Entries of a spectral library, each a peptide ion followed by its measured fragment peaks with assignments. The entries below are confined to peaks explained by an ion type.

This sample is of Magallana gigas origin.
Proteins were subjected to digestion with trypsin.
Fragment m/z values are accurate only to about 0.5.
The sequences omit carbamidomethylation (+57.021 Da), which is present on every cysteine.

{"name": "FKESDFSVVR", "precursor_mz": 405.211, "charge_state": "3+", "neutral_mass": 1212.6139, "data": {"187.2": [12, "y3++"], "230.8": [31, "y4++"], "274.3": [62, "y2"], "276.3": [11, "b2"], "304.4": [50, "y5++ or b5++"], "368.8": [23, "b6-H2O++"], "373.4": [65, "y3"], "374.5": [15, "y3 isotope"], "377.8": [100, "b6++"], "399.4": [99, "precursor-H2O+++"], "412.4": [17, "b7-H2O++"], "421.5": [38, "b7++"], "460.4": [96, "y4"], "470.9": [18, "b8++"], "607.3": [29, "b5 or y5"], "754.4": [16, "b6"]}}
Estimated probability: 99%

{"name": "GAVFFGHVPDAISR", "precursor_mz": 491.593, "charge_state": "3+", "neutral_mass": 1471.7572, "data": {"228.2": [7, "b3"], "375.2": [9, "y3 or b4"], "449.2": [48, "y12+++"], "456.9": [5, "b9++"], "476.1": [97, "y9++"], "522.4": [8, "b5"], "550.0": [46, "y10++ or b11++"], "606.6": [8, "b12++"], "623.6": [100, "y11++"], "672.8": [13, "y12++"]}}
Estimated probability: 99%

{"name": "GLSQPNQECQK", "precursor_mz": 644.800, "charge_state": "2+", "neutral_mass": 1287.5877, "data": {"257.2": [2, "y2-H2O"], "368.3": [9, "b4-H2O"], "386.3": [6, "b4"], "435.2": [6, "y3"], "452.4": [13, "y7++"], "507.4": [10, "y8-H2O++"], "516.3": [11, "y8++"], "559.8": [28, "y9++"], "564.2": [7, "y4"], "565.2": [2, "y4 isotope"], "597.3": [2, "b6"], "616.4": [3, "y10++"], "636.0": [36, "precursor-H2O++"], "692.3": [3, "y5"], "725.3": [3, "b7"], "854.3": [2, "b8"], "886.3": [3, "y7-NH3"], "903.4": [100, "y7"], "904.3": [34, "y7 isotope"], "1031.4": [2, "y8"], "1142.4": [2, "b10"]}}
Estimated probability: 99%